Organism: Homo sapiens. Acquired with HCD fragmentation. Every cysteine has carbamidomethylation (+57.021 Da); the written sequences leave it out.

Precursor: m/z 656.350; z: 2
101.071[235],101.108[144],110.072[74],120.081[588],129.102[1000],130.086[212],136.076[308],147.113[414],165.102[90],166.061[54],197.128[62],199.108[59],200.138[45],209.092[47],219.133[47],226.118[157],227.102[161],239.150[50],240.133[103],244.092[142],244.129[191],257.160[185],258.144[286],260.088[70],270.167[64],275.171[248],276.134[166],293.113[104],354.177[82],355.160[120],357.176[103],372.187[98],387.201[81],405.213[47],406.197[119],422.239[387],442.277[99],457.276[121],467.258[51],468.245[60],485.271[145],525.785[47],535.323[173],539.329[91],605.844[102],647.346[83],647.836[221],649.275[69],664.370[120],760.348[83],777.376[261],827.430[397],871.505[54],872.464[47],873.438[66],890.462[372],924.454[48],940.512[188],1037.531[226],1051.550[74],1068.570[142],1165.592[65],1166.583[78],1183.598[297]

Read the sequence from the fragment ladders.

The precursor ion (m/z 656.350, charge 2+) has a neutral mass of 1310.685 Da.

Reading from the C-terminal end, the y series starts at water plus a proton (19.018):
y1 147.113: +128.095 = K
y2 275.171: +128.058 = Q
y3 422.239: +147.068 = F
y4 535.323: +113.084 = L/I
y5 664.370: +129.047 = E
y6 827.430: +163.060 = Y
y7 940.512: +113.082 = L/I
y8 1068.570: +128.058 = Q
y9 1183.598: +115.028 = D
Mass difference, last y ion to MH+: 128.09 = K

b series, read from the N-terminus, starting from a proton (1.007):
b2 244.129: +243.122 = maybe D + K, or R + S; order not shown
b3 372.187: +128.058 = Q
b4 485.271: +113.084 = L/I
b6 777.376: +292.105 = maybe E + Y; order not shown
b7 890.462: +113.086 = L/I
b8 1037.531: +147.069 = F
b9 1165.592: +128.061 = Q
The gap from the last b ion to the whole peptide (MH+, less water) is 128.09, which corresponds to K

The peptide comes out as KDQIYEIFQK, calculated mass 1310.687 Da. Caveat: nothing in these steps tells L from I.

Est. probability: 0.99
Peak assignments: [(147.113, "y1"), (275.171, "y2"), (422.239, "y3"), (535.323, "y4"), (664.370, "y5"), (827.430, "y6"), (940.512, "y7"), (1068.570, "y8"), (1183.598, "y9"), (244.129, "b2"), (372.187, "b3"), (485.271, "b4"), (777.376, "b6"), (890.462, "b7"), (1037.531, "b8"), (1165.592, "b9"), (129.102, "y1-H2O"), (130.086, "y1-NH3"), (257.160, "y2-H2O"), (258.144, "y2-NH3"), (405.213, "y3-NH3"), (1051.550, "y8-NH3"), (525.785, "y8-H2O²⁺"), (226.118, "b2-H2O"), (227.102, "b2-NH3"), (354.177, "b3-H2O"), (355.160, "b3-NH3"), (467.258, "b4-H2O"), (468.245, "b4-NH3"), (760.348, "b6-NH3"), (873.438, "b7-NH3"), (101.108, "a1"), (457.276, "a4"), (647.346, "p-H2O²⁺"), (647.836, "p-NH3²⁺"), (244.092, "internal DQ"), (276.134, "internal FQ"), (293.113, "internal YE"), (357.176, "internal DQI"), (406.197, "internal IYE"), (101.071, "imm. Q"), (120.081, "imm. F"), (136.076, "imm. Y")]